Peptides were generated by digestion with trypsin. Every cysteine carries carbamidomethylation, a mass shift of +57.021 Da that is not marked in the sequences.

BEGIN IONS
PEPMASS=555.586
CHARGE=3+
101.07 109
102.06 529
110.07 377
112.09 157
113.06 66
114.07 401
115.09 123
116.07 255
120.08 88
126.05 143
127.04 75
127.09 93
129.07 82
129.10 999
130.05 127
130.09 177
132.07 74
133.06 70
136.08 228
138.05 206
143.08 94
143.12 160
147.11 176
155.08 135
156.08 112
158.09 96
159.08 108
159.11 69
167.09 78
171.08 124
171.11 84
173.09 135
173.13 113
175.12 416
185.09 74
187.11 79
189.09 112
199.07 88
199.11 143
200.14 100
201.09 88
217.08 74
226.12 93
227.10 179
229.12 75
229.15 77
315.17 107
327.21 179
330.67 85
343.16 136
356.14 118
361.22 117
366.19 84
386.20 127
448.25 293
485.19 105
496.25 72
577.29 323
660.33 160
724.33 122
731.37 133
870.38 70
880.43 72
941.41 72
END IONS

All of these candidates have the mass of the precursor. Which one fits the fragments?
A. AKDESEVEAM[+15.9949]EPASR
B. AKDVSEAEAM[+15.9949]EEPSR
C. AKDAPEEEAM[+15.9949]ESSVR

C fits best.

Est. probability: 99%
Fragment matches: Imm-E at 102.06 | Imm-R-NH3 at 112.09 | y1-NH3 at 158.09 | y1 at 175.12 | b4-NH3++ at 185.09 | b2 at 200.14 | b3 at 315.17 | y3 at 361.22 | b4 at 386.20 | y4 at 448.25 | y5 at 577.29 | y6-CH4SO at 660.33 | y6 at 724.33 | y7-CH4SO at 731.37 | b8 at 870.38 | b9 at 941.41